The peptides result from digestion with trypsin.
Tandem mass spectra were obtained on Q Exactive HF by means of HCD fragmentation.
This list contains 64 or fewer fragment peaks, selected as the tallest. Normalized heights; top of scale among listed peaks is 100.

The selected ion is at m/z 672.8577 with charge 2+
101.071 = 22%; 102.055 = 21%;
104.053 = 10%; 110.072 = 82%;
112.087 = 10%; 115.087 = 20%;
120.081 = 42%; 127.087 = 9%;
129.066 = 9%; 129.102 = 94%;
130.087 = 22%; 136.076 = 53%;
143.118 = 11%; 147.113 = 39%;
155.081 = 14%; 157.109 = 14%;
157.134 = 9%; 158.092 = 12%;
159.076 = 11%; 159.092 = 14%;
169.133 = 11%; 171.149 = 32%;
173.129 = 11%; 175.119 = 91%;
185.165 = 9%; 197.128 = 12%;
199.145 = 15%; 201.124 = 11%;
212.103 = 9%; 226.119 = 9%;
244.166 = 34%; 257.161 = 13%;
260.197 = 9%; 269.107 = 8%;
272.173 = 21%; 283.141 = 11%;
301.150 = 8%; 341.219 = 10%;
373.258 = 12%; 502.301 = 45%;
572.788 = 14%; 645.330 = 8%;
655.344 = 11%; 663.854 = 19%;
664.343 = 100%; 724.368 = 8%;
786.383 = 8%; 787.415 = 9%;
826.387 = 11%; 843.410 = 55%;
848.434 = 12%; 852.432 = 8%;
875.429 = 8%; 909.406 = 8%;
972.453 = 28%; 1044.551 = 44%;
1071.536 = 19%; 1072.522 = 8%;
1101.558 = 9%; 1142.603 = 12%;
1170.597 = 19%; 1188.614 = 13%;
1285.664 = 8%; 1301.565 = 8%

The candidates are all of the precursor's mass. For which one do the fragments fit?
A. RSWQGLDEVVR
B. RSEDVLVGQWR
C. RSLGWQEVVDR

Option A: RSWQGLDEVVR. Matched b and y ions stand at 10 for A, 4 for B and 4 for C.

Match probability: 99%
Peak annotations:
664.343  precursor-NH3++
175.119  y1
843.410  b7
502.301  y4
972.453  b8
101.071  imm Q
102.055  imm E
663.854  precursor-H2O++
1170.597  b10
1071.536  b9
157.109  y1-H2O
159.092  imm W
257.161  y2-NH3
1188.614  y10
1142.603  a10
158.092  y1-NH3
373.258  y3
826.387  b7-NH3
112.087  imm R-NH3
787.415  y7
1101.558  y9